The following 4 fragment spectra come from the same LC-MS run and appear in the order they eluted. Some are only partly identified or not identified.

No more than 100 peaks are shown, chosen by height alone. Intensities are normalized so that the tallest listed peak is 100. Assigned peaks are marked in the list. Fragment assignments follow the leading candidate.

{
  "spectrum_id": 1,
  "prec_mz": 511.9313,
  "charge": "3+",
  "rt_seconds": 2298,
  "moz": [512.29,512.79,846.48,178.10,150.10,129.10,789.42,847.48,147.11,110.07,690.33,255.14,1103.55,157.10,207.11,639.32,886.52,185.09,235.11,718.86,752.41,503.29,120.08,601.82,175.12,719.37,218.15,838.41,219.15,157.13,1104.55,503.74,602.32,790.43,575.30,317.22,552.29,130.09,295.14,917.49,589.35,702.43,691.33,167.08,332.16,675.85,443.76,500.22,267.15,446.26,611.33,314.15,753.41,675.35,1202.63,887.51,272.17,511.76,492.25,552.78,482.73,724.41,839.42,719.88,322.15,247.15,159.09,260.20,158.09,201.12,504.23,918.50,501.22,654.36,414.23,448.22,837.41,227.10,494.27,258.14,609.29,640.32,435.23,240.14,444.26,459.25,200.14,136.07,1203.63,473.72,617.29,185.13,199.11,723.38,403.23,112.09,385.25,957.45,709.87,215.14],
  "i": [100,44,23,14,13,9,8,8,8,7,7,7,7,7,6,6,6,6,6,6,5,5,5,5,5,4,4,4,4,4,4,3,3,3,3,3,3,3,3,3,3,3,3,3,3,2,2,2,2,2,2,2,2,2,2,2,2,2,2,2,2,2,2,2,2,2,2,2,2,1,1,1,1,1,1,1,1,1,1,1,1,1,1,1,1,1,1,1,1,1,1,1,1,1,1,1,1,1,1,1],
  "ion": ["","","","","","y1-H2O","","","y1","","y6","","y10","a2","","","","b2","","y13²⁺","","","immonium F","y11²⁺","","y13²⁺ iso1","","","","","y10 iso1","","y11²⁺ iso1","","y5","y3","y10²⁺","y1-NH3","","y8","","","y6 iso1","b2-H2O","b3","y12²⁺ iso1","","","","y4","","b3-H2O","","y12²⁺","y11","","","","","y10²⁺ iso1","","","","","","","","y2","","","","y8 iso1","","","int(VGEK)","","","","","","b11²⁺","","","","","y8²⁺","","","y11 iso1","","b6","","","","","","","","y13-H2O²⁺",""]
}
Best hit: PSFVGEKVDEEGLK
Certainty: 99%
Explained intensity: 24%
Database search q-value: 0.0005
Cleavage: one end was not made by the enzyme
Stretches of unproven order: G5-E6, K7-V8

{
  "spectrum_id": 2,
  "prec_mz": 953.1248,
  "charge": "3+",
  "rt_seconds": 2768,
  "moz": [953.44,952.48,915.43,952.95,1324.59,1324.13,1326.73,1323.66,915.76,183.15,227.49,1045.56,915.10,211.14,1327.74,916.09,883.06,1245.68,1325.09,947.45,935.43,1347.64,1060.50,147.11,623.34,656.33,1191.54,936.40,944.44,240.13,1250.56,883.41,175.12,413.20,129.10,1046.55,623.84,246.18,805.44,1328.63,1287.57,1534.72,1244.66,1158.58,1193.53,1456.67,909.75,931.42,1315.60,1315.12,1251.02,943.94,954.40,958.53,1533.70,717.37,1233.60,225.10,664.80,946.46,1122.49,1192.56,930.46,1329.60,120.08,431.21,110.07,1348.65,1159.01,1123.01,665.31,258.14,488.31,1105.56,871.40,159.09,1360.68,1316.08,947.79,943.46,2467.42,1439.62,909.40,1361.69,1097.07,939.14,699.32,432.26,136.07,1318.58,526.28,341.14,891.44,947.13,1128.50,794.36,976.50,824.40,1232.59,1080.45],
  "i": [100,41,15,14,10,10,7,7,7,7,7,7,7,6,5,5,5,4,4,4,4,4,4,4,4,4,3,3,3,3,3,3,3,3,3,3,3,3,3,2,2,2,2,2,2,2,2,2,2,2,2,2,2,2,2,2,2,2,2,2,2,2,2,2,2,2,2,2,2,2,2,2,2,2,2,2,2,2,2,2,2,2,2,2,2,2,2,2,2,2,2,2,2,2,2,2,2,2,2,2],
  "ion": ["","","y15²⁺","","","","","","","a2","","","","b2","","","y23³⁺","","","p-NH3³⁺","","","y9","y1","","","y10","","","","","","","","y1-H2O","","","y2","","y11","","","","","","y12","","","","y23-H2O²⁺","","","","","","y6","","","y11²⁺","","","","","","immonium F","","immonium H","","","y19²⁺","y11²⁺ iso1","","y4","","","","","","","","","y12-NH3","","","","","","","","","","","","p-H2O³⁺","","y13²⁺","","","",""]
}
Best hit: LPPSFAGN(+0.98)KDELMQHMDEVNDELVK
Certainty: 60%
Alternatives: LPPSFAGNKDELMQHMDEVNDELVK as its M+1 isotope (30%)
Deamidation and a 13C precursor both add about 1 Da.

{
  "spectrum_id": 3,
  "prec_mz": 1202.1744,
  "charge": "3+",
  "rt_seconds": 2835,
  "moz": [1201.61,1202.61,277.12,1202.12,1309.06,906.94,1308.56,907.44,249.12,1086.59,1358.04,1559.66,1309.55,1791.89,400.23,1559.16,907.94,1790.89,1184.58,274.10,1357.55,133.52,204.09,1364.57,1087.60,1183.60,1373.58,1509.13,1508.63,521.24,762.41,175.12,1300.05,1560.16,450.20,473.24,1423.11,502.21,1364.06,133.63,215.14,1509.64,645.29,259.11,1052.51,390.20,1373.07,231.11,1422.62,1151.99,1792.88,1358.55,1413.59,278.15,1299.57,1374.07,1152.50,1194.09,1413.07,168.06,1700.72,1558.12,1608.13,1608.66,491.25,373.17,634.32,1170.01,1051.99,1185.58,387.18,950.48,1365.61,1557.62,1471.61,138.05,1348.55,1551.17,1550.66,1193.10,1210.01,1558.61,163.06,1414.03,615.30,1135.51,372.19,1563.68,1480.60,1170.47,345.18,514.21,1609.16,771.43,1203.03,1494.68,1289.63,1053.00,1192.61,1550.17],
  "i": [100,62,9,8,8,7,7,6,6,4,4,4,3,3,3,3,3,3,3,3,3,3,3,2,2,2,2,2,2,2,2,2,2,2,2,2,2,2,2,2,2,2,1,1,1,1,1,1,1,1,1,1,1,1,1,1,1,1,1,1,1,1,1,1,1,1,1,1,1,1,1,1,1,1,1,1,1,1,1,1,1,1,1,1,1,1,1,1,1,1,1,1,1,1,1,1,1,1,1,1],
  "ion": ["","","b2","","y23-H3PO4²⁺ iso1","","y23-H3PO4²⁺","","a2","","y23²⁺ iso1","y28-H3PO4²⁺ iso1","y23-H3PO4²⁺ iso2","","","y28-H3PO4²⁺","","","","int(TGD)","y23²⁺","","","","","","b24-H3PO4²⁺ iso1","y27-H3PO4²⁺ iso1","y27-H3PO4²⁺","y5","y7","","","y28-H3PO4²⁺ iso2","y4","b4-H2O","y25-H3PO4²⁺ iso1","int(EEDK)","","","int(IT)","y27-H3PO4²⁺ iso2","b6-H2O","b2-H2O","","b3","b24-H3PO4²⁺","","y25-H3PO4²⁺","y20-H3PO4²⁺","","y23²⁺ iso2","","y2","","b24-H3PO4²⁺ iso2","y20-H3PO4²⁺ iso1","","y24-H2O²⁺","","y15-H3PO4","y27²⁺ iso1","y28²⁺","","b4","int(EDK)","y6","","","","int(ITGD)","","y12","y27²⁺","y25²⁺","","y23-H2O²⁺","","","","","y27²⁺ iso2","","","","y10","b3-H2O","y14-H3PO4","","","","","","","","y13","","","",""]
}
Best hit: EFITGDVEPTDAESEWHS(+79.97)ETEEEDKLAGDMK
Certainty: 90%
Explained intensity: 29%
Stretches of unproven order: E1-F2, G5-D6, V7-E8, P9-S18, T20-E21, E22-D24, G28-D29, M30-K31

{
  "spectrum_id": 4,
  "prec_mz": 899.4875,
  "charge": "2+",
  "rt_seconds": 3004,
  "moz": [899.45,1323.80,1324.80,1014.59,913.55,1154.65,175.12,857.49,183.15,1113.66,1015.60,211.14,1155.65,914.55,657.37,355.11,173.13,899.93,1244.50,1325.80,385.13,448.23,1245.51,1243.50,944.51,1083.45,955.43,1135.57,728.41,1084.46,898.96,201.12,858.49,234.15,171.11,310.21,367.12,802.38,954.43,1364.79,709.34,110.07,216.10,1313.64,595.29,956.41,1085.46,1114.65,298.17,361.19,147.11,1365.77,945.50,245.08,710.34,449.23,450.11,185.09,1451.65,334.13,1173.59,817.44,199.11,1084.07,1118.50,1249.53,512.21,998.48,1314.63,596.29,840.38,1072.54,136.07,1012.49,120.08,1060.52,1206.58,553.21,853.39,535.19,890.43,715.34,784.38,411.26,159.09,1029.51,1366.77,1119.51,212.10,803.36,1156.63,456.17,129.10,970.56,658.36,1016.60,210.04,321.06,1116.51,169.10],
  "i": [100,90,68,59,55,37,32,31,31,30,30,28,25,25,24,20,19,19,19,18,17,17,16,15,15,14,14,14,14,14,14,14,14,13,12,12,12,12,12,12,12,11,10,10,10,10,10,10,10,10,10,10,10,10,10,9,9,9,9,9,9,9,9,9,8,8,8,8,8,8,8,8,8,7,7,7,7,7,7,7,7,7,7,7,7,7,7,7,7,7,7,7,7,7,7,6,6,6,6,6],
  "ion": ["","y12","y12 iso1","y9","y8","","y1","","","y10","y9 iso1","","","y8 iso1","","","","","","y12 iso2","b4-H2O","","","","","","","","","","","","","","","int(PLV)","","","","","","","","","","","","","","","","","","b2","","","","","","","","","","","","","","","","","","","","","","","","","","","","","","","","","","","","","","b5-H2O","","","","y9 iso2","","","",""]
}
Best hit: EDASAPLVTPSLLQTVR as its M+1 isotope
Certainty: 90%
Explained intensity: 30%
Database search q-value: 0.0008
Stretches of unproven order: E1-D2, A3-A5, P6-L7, P10-V16

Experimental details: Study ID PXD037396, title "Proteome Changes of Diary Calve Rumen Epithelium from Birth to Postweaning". Organism of origin: Bos taurus. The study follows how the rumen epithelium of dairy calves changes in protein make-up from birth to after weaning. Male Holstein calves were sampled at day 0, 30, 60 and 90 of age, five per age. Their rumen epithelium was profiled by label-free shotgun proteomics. Sample conditions: strain: Holstein; material: rumen epithelium. Digestion: trypsin. Acquisition: HCD on Q Exactive HF.